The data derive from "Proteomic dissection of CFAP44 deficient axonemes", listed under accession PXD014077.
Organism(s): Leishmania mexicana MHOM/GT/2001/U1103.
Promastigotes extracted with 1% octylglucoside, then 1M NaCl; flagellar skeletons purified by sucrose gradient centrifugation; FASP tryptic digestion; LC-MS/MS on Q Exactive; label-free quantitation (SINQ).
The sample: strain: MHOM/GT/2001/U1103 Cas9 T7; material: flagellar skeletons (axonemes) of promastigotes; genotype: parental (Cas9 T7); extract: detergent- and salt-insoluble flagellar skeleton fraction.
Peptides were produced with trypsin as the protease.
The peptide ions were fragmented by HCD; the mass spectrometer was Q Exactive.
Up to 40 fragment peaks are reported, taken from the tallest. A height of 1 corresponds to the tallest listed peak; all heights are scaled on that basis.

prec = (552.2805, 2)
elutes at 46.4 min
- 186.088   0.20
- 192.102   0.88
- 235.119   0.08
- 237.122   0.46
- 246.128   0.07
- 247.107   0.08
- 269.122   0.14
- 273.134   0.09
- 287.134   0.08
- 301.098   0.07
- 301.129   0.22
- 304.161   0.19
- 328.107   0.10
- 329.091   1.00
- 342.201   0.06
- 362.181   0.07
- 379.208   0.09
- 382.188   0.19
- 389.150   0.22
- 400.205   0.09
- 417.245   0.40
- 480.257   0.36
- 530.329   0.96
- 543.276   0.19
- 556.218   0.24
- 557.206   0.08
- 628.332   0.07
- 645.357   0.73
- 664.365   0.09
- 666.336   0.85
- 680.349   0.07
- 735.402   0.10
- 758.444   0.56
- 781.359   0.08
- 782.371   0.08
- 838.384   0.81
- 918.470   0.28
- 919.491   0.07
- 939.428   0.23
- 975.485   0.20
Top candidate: QGC(cam)LDLLER
Estimated probability: 99%
Molecular formula: C45H78N14O16S
Calculated mass: 1102.5441 Da
Intensity explained: 51%
Bonds covered: 7 of 8
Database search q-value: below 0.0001
From protein: Uncharacterized protein (LMXM_25_2200, E9AXV4)
Species: Leishmania mexicana
Order taken from the database: E8-R9
Ions assigned: 186.088 is b2; 287.134 is y2-NH3; 304.161 is y2; 328.107 is b3-H2O; 329.091 is b3-NH3; 342.201 is int LDL; 389.150 is int C(cam)LD; 417.245 is y3; 530.329 is y4; 543.276 is precursor-H2O 2+; 556.218 is b5-H2O; 557.206 is b5-NH3; 628.332 is y5-NH3; 645.357 is y5; 758.444 is y6; 918.470 is y7; 975.485 is y8
Probably co-isolated: YTGDWTFGR (2+, m/z 551.75): 379.208 is y3; 480.257 is y4; 666.336 is y5; 781.359 is y6; 838.384 is y7; 939.428 is y8